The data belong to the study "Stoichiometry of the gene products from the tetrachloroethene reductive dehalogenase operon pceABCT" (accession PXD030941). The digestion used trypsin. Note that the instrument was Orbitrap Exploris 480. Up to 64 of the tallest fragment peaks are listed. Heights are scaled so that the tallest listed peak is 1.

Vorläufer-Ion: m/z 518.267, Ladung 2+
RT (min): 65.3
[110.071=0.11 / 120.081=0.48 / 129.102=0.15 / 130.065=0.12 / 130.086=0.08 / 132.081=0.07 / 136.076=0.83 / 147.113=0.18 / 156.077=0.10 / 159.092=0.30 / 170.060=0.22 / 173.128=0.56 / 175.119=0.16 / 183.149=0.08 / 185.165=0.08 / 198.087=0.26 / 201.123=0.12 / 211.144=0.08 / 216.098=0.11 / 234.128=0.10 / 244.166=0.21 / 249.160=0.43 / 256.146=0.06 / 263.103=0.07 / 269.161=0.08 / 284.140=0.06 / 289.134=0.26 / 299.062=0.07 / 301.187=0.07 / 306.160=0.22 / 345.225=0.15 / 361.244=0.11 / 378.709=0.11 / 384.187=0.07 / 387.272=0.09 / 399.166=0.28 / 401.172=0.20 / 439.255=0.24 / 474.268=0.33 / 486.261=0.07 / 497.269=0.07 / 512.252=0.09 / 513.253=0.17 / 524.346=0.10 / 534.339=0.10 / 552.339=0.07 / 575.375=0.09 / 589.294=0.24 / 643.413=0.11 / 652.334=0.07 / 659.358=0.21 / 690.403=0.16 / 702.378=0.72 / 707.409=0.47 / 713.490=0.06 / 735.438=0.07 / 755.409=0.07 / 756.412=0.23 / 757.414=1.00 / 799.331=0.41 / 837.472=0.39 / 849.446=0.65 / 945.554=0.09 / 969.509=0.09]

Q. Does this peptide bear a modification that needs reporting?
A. No modifications to list.

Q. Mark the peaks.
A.
175.119 → y1 +R
345.225 → y3 +GL
474.268 → y4 +E
589.294 → y5 +D
702.378 → y6 +L
849.446 → y7 +F
306.160 → a2
120.081 → immonium F
159.092 → immonium W

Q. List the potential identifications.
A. WFLDEGLR (confidence 0.99)

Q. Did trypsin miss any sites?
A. No.

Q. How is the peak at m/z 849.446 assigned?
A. It is y7 at m/z 849.446: the last 7 residues (FLDEGLR), charge 1+.